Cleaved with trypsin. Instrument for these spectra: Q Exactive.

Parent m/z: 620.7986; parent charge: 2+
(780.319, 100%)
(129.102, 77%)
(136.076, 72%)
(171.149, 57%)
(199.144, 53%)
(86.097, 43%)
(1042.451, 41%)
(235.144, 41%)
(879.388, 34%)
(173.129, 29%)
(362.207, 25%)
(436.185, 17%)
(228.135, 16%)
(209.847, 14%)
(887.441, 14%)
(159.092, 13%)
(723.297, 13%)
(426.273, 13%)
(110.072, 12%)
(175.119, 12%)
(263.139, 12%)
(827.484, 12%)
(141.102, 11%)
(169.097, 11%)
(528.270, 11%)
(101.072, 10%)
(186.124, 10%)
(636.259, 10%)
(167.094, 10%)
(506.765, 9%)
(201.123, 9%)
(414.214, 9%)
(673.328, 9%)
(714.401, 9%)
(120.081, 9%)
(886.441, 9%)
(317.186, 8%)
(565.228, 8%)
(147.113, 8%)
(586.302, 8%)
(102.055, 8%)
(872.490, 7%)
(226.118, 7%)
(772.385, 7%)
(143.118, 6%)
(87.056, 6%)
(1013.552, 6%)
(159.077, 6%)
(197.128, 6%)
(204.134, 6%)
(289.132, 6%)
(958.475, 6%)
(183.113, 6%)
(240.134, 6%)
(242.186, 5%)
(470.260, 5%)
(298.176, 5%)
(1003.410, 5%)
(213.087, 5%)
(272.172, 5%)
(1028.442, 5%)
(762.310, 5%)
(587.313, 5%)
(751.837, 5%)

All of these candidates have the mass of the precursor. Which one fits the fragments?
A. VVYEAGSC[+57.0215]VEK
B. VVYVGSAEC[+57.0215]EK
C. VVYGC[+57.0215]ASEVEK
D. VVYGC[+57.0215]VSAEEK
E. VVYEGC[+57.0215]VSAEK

B (VVYVGSAEC[+57.0215]EK). Looking at matched b and y ions, we get 5 for A, 9 for B, 5 for C, 5 for D and 5 for E.

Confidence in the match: near certain, 99%
Explained peaks:
* 780.319 = y7
* 129.102 = y1-18
* 136.076 = Imm-Y
* 171.149 = a2
* 199.144 = b2
* 1042.451 = y9
* 235.144 = internal-VY-28
* 879.388 = y8
* 362.207 = b3
* 436.185 = y3
* 723.297 = y6
* 263.139 = internal-VY
* 565.228 = y4
* 147.113 = y1
* 102.055 = Imm-E
* 159.077 = internal-SA
* 762.310 = y7-18
* 587.313 = b6-18